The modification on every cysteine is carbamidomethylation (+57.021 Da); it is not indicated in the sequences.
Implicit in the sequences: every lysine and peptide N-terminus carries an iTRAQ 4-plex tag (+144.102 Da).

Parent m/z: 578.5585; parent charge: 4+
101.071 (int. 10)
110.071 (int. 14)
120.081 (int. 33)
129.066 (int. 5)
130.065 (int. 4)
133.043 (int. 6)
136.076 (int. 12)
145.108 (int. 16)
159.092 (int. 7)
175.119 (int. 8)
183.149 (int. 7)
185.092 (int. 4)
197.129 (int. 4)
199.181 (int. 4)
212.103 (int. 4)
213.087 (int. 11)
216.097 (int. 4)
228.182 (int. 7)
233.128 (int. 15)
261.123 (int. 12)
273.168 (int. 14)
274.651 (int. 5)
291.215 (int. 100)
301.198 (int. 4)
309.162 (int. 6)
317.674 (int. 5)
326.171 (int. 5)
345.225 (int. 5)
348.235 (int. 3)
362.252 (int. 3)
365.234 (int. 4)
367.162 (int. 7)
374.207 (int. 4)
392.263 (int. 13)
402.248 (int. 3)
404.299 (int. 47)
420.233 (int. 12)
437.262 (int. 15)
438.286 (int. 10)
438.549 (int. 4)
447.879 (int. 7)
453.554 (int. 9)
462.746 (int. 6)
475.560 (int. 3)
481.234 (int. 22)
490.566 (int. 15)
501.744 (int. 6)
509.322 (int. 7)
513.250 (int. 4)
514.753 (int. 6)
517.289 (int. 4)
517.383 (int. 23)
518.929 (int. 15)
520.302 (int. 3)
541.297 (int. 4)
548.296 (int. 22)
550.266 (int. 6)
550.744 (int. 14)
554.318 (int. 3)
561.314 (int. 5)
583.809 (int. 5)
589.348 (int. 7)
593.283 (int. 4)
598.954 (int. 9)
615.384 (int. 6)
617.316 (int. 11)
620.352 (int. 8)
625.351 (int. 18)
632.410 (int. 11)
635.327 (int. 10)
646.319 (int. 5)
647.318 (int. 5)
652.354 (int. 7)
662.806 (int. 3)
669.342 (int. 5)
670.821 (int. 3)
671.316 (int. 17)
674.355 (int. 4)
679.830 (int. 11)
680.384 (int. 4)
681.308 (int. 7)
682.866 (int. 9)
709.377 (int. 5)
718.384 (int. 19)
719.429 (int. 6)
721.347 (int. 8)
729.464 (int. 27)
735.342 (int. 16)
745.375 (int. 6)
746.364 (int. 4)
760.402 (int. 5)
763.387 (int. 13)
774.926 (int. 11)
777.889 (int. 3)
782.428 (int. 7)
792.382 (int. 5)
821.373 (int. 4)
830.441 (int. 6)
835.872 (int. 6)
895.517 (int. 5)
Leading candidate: QFQSQLADLQQLPDILK + a calcium ion in place of two protons (+37.947 Da) (site open) - 90%
From protein: Outer dense fiber protein 2 (Odf2, A3KGV1)
Position in protein: 588-604
Fragment annotation:
- 101.071: Imm-Q
- 120.081: Imm-F
- 145.108: cleaved tag
- 185.092: int PD-CO
- 213.087: int PD
- 216.097: int QS
- 273.168: b1
- 291.215: y1
- 326.171: int LPD
- 365.234: y5^2
- 404.299: y2
- 420.233: b2
- 517.383: y3
- 520.302: a3
- 548.296: b3
- 615.384: y4-NH3
- 617.316: b4-H2O
- 632.410: y4
- 635.327: b4
- 674.355: y10-NH3^2
- 682.866: y10^2
- 709.377: y11-H2O^2
- 718.384: y11^2
- 729.464: y5
- 745.375: b5-H2O
- 746.364: b5-NH3
- 763.387: b5
- 774.926: y12^2
- 830.441: y13-NH3^2

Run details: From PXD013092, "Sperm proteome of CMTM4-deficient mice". The specimen is from Mus musculus. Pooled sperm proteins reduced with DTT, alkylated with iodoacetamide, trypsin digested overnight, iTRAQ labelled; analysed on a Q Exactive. Sample details: material: sperm; itraq mix: Cmtm4 knockout and wild type. Protease used: trypsin. Source instrument: Q Exactive.